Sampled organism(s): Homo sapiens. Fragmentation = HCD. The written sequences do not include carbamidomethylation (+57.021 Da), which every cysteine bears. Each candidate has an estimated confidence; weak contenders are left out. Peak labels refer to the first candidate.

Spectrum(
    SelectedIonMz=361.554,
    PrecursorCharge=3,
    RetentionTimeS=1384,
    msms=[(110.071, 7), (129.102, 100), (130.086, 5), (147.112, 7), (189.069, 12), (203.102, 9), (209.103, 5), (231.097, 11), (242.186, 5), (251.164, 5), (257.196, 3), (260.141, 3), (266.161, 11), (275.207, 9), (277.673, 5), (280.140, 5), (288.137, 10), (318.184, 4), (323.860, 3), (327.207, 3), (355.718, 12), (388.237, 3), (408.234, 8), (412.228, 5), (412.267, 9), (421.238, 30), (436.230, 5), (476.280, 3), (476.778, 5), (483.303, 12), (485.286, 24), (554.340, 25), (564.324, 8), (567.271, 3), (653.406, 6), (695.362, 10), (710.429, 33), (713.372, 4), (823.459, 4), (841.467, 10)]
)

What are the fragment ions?
147.112: y1+; 275.207: y2+; 412.267: y3+; 483.303: y4+; 554.340: y5+; 277.673: y5++; 653.406: y6+; 327.207: y6++; 710.429: y7+; 355.718: y7++; 841.467: y8+; 421.238: y8++; 485.286: y9++; 323.860: y9+++; 242.186: b2+; 129.102: y1-H2O+; 130.086: y1-NH3+; 257.196: y2-H2O+; 189.069: MG internal; 209.103: AH internal; 260.141: KM internal; 266.161: HK internal; 280.140: AAH internal; 288.137: MGV internal; 408.234: AAHK internal; 110.071: H immonium

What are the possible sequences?
IKMGVAAHKK
P(correct): 99%